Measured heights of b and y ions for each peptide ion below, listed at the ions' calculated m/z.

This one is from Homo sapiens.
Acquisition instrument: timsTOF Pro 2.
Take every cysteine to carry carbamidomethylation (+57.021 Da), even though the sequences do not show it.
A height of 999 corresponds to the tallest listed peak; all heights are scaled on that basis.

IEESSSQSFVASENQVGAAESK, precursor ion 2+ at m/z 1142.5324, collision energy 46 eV
363.187	527 "y3"
434.225	999 "y4"
459.209	67 "b4"
562.283	779 "y6"
661.352	478 "y7"
761.331	852 "b7"
903.453	447 "y9"
1032.496	588 "y10"
1094.500	545 "b10"
1119.528	496 "y11"

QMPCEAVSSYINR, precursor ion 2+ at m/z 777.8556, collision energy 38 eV
402.246	461 "y3"
565.309	378 "y4"
717.269	727 "b6"
739.373	999 "y6"
838.442	573 "y7"
909.479	467 "y8"
1038.521	254 "y9"
1295.605	461 "y11"

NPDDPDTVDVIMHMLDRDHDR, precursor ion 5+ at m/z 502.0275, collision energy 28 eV
427.205	339 "y3"
442.157	726 "b4"
597.775	951 "y9++"
654.237	327 "b6"
719.838	999 "y11++"
755.284	466 "b7"
769.372	720 "y12++"
826.885	823 "y13++"

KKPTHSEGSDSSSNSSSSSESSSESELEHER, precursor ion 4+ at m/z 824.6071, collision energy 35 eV
257.197	696 "b2"
441.220	725 "y3"
450.215	906 "y7++"
570.263	411 "y4"
577.775	823 "b11++"
621.291	818 "b12++"
645.284	783 "y11++"
683.347	338 "y5"
721.829	872 "b14++"
753.321	480 "y13++"
765.345	813 "b15++"
796.837	446 "y14++"
808.861	558 "b16++"
812.390	749 "y6"
840.353	916 "y15++"
883.869	842 "y16++"
895.893	779 "b18++"
899.422	304 "y7"
927.385	705 "y17++"
939.409	137 "b19++"
984.407	627 "y18++"
1003.930	558 "b20++"
1027.923	578 "y19++"
1115.496	999 "y9"
1202.528	269 "y10"
1418.603	436 "y12"

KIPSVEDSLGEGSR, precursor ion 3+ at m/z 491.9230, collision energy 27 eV
242.186	702 "b2"
319.172	539 "y3"
426.271	519 "b4"
428.724	488 "b8++"
448.215	219 "y4"
505.237	999 "y5"
524.749	484 "y10++"
525.340	780 "b5"
616.791	39 "y12++"
618.321	554 "y6"
705.353	429 "y7"
769.409	652 "b7"
820.380	507 "y8"
856.441	441 "b8"

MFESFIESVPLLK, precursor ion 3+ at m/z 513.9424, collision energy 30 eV
260.197	573 "y2"
279.116	369 "b2"
408.159	500 "b3"
470.334	784 "y4"
495.191	667 "b4"
569.402	151 "y5"
642.259	399 "b5"
656.434	201 "y6"
755.343	261 "b6"
785.477	999 "y7"

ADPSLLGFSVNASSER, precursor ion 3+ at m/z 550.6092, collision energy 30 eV
381.691	999 "y7++"
391.194	402 "y3"
478.226	552 "y4"
549.263	366 "y5"
597.324	556 "b6"
640.336	470 "y12++"
654.346	719 "b7"
663.306	664 "y6"
762.374	362 "y7"
849.406	298 "y8"
1053.496	339 "y10"

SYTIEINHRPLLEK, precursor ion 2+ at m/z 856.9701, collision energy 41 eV
276.155	999 "y2"
389.239	795 "y3"
594.277	378 "b5"
599.376	456 "y5"
1006.579	398 "y8"

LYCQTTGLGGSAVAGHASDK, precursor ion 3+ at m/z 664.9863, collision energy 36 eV
437.185	432 "b3"
500.246	638 "y11++"
557.268	490 "y5"
565.244	472 "b4"
585.299	373 "y13++"
613.810	426 "y14++"
614.289	999 "y6"
666.292	419 "b5"
685.326	549 "y7"
778.887	355 "y17++"
784.395	321 "y8"
824.361	145 "b7"
855.432	318 "y9"
858.902	398 "y18++"
937.445	262 "b8"
940.434	318 "y19++"
942.464	429 "y10"
994.466	182 "b9"
1056.507	302 "y12"